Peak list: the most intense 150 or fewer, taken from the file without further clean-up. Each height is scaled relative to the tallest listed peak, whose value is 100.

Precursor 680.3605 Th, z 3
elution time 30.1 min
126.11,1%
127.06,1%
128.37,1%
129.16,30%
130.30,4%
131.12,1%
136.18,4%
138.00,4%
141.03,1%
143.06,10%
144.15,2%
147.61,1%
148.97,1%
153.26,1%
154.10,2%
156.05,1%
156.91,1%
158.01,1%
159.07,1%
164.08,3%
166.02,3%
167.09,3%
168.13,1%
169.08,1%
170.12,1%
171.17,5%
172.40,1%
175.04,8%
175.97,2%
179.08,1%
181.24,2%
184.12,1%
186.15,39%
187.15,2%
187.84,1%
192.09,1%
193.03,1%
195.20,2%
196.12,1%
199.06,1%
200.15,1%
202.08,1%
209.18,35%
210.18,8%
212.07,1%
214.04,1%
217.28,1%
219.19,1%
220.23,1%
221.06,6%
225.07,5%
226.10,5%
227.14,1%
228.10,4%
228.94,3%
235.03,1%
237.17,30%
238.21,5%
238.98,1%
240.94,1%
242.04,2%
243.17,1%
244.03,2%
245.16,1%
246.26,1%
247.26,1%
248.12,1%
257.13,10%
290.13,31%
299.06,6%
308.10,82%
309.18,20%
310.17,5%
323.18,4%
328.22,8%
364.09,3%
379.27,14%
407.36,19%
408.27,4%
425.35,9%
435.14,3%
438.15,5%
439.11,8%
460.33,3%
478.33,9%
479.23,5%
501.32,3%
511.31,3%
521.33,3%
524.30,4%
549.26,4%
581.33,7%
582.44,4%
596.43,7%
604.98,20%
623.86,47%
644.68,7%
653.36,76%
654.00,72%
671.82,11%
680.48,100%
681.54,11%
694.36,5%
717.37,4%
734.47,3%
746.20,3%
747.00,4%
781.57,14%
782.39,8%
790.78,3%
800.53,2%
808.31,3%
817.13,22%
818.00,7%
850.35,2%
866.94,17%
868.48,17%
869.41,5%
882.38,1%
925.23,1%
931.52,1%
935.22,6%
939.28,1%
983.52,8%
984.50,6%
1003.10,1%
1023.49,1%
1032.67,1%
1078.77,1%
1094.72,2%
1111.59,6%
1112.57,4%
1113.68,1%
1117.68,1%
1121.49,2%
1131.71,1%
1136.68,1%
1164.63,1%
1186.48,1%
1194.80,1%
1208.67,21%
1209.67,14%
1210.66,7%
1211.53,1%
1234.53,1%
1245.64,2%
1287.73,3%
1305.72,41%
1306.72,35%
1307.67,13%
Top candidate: AVHVAAGKPPQDSSLAATYR
Chance of being right: 99%
Close rivals: none close
Elemental formula: C89H143N27O28
Monoisotopic mass: 2038.0596 Da
Mass error: +0.0 ppm
Cleavages seen: 13 of 19
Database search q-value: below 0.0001
Residues whose order the peaks leave open: A1-V2, G7-K8, A16-Y19
Marked peaks: 175.04 = y1, 581.33 = y5, 694.36 = y6, 868.48 = y8, 983.52 = y9, 1111.59 = y10, 1208.67 = y11, 604.98 = y11^2, 1305.72 = y12, 653.36 = y12^2, 746.20 = y14^2, 817.13 = y16^2, 866.94 = y17^2, 935.22 = y18^2, 623.86 = y18^3, 171.17 = b2, 308.10 = b3, 407.36 = b4, 478.33 = b5, 734.47 = b8, 1287.73 = y12-H2O, 290.13 = b3-H2O, 460.33 = b5-H2O, 379.27 = a4, 781.57 = y7 or y15^2, 136.18 = imm Y, 408.27 = b4 13C, 869.41 = y8 13C, 1112.57 = y10 13C, 1209.67 = y11 13C, 1306.72 = y12 13C

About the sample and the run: The sample derives from Mycolicibacterium smegmatis. Sample details: material: whole cells; medium: Middlebrook 7H9; time: mid-exponential phase (OD600 0.8); genotype: wild type. The proteins had been digested by trypsin. The spectra were recorded on Orbitrap Fusion. Fragment masses are of low resolution, good to about 0.5 m/z.